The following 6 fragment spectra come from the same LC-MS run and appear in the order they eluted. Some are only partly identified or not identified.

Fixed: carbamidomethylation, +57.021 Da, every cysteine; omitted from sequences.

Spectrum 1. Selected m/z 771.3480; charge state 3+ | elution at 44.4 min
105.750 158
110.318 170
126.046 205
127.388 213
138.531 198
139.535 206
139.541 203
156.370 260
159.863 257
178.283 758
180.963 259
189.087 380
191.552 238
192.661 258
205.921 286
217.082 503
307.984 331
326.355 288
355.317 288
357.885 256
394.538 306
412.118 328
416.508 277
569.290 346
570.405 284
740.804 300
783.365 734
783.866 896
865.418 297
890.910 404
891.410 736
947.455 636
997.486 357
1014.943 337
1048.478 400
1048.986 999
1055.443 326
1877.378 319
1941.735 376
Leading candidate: SESDLSQPESDEEGYALSGRR
Probability correct: 0.90
Calculated mass: 2311.0200 Da; Matched intensity: 35%
Assigned peaks:
189.09,a2
217.08,b2
569.29,y10^2
783.37,y14^2
783.87,y14^2+i
890.91,y16^2
891.41,y16^2+i
947.46,y17^2
1048.48,y19^2

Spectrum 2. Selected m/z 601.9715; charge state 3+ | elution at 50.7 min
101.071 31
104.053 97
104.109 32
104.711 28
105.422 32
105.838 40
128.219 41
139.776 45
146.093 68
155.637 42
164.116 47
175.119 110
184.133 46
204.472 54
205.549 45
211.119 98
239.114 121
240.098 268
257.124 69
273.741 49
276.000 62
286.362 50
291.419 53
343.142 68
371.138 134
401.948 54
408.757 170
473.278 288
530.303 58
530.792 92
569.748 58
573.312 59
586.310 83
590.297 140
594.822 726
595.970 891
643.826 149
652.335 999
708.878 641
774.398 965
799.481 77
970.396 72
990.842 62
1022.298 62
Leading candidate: QQMLDQDELLASTRR
Probability correct: 0.99
Calculated mass: 1802.8945 Da; Matched intensity: 82%
Assigned peaks:
101.07,a1
104.05,imm. M
175.12,y1
239.11,b2-18
240.10,b2-17
257.12,b2
371.14,b3-17
408.76,y7^2
473.28,y8^2
530.79,y9^2
573.31,y5-17
586.31,y10-17^2
594.82,y10^2
595.97,prec-18^3
643.83,y11-17^2
652.34,y11^2
708.88,y12^2
774.40,y13^2
799.48,y7-17
970.40,b8-18

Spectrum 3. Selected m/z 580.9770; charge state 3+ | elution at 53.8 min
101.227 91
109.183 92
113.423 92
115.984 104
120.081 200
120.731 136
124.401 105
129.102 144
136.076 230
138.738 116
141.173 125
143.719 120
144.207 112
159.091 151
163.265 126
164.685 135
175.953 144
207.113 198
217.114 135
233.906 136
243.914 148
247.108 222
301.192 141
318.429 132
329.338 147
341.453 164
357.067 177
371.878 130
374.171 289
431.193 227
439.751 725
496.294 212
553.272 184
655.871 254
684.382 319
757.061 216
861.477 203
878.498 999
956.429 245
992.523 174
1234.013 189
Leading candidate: (pyro)-QYVGFATLPNQVHRK
Probability correct: 0.90
Calculated mass: 1739.9107 Da; Matched intensity: 49%
Assigned peaks:
120.08,imm. F
129.10,y1-18
136.08,imm. Y
247.11,a2
374.17,b3
431.19,b4
439.75,y7^2
496.29,y8^2
655.87,y11^2
684.38,y12^2
861.48,y7-17
878.50,y7

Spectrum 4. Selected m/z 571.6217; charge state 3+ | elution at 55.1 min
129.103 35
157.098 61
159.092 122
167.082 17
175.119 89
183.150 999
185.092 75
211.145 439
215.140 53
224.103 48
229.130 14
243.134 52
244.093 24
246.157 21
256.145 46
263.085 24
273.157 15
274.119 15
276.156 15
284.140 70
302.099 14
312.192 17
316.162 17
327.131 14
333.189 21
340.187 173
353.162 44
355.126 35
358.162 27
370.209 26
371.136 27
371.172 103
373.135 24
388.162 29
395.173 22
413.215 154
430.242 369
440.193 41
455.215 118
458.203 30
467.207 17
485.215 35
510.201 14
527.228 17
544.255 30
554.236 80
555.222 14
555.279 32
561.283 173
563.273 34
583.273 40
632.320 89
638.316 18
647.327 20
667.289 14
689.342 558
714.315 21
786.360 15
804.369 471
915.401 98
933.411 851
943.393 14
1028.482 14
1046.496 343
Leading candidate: (pyro)-QSLSHMLSAKLEEEK
Probability correct: 0.60
Assigned peaks:
129.10,y1-18
276.16,y2
647.33,y5
667.29,b6

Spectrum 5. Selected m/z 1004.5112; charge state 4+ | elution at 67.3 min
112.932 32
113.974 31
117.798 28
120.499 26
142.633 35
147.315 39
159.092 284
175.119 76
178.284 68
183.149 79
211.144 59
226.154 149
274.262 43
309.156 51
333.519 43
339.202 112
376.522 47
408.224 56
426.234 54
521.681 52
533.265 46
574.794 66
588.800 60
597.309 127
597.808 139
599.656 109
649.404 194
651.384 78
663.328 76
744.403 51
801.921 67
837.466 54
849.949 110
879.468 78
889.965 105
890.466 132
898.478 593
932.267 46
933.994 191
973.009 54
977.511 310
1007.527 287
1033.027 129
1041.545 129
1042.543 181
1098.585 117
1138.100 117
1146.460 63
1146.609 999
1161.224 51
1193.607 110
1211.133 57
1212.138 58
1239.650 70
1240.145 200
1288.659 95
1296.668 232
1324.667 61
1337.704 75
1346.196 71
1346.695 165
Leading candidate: ANGNPKPTVQWMVNGEPLQSAPPNPNREVAGDTIIFR
Probability correct: 0.90
Calculated mass: 4014.0170 Da; Matched intensity: 77%
Assigned peaks:
159.09,imm. W
175.12,y1
183.15,PL-28 internal
211.14,PL internal
226.15,PK internal
309.16,PPN internal
339.20,PLQ internal
426.23,y11^3
588.80,b11-17^2
597.31,b11^2
597.81,b11^2+i
649.40,y5
651.38,PKPTVQ internal
744.40,y13^2
849.95,y15^2
879.47,b9
889.97,y16-17^2
890.47,y16-17^2+i
898.48,y16^2
933.99,y17^2
977.51,y18^2
1007.53,b10
1033.03,y19-17^2
1041.55,y19^2
1138.10,y21-17^2
1146.61,y21^2
1193.61,b11
1211.13,y22^2
1239.65,y23^2
1240.15,y23^2+i
1296.67,y24^2
1346.20,y25^2
1346.70,y25^2+i

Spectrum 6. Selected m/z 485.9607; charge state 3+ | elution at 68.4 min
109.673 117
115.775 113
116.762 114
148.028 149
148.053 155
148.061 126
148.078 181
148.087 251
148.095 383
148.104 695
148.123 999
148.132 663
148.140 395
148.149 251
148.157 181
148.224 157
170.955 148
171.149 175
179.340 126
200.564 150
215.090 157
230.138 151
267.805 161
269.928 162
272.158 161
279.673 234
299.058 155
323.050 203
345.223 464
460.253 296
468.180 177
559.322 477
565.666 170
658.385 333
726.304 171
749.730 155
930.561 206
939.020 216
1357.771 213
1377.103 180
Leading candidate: FKNPVLVVVDLGR
Probability correct: 0.90
Calculated mass: 1454.8609 Da; Matched intensity: 16%
Assigned peaks:
345.22,y3
460.25,y4
559.32,y5
658.39,y6

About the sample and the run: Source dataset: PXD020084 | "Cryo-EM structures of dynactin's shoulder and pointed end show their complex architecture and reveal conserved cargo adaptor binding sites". Sample species: Homo sapiens. The sample: run type: fraction series; material: purified dynactin complex from brain; treatment: BS3 crosslinking; dose: 1.5 mM BS3; time: 2 hours crosslinking at 4 °C; extract: strong cation exchange crosslink enrichment; fraction: SCX fractions 16-17. Cleavage enzyme: trypsin. The instrument in this experiment was Orbitrap Fusion Lumos.